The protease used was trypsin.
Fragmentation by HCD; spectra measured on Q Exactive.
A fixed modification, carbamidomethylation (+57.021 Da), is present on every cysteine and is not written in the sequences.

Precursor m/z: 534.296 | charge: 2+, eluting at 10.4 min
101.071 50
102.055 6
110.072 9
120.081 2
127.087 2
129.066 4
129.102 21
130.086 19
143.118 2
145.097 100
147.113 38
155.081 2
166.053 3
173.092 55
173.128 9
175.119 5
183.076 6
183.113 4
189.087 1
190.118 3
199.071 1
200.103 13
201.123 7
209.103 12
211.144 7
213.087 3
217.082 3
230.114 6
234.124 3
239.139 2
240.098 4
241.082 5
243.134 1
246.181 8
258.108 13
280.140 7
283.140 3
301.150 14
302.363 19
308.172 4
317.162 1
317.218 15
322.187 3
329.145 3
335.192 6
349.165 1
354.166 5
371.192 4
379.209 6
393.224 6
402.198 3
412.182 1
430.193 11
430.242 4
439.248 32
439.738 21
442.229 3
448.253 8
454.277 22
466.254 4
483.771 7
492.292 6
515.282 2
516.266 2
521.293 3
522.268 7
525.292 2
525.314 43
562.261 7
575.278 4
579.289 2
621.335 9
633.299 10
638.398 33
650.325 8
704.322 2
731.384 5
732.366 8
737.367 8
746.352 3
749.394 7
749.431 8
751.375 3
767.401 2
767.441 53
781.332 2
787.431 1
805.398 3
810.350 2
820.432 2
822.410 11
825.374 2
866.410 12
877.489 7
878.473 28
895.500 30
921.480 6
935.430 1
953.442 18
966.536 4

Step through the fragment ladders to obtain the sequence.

The 2+ precursor at m/z 534.296 corresponds to a neutral mass of 1066.577 Da.

Reading from the C-terminal end, the y series starts at water plus a proton (19.018):
y1 147.113: +128.095 = K
y2 246.181: +99.068 = V
y3 317.218: +71.037 = A
y4 454.277: +137.059 = H
y5 525.314: +71.037 = A
y6 638.398: +113.084 = L/I
y7 767.441: +129.043 = E
y8 895.500: +128.059 = Q
y9 966.536: +71.036 = A
Beyond the last y ion, up to the whole peptide (MH+): 101.05 = T

Start at 1.007 (a proton) and follow the b series from the N-terminus:
b2 173.092: +172.085 = possibly A + T
b3 301.150: +128.058 = Q
b4 430.193: +129.043 = E
b? 751.375: +321.182 = a gap, not read here
b? 822.410: +71.035 = A
b? 921.480: +99.070 = V
Taking water and the last b ion from MH+ leaves 128.09 = K

We match the spectrum to TAQEIAHAVK, calculated mass 1066.577 Da. Note that the steps do not separate L from I.

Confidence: 0.99
Explained peaks:
  101.071 imm. Q
  102.055 imm. E
  110.072 imm. H
  129.102 y1-H2O+
  130.086 y1-NH3+
  145.097 a2+
  147.113 y1+
  155.081 b2-H2O+
  173.092 b2+
  200.103 AQ internal
  209.103 AH internal
  230.114 QE-CO internal
  240.098 QE-H2O internal
  243.134 EI internal
  246.181 y2+
  258.108 QE internal
  280.140 AHA internal
  283.140 b3-H2O+
  301.150 b3+
  308.172 HAV internal
  317.218 y3+
  322.187 IAH internal
  329.145 AQE internal
  371.192 QEI internal
  379.209 AHAV internal
  393.224 IAHA internal
  402.198 a4+
  412.182 b4-H2O+
  430.193 b4+
  439.248 y8-H2O++
  439.738 y8-NH3++
  442.229 AQEI internal
  448.253 y8++
  454.277 y4+
  483.771 y9++
  525.292 p-H2O++
  525.314 y5+
  638.398 y6+
  749.431 y7-H2O+
  751.375 b7+
  767.441 y7+
  822.410 b8+
  877.489 y8-H2O+
  878.473 y8-NH3+
  895.500 y8+
  921.480 b9+
  966.536 y9+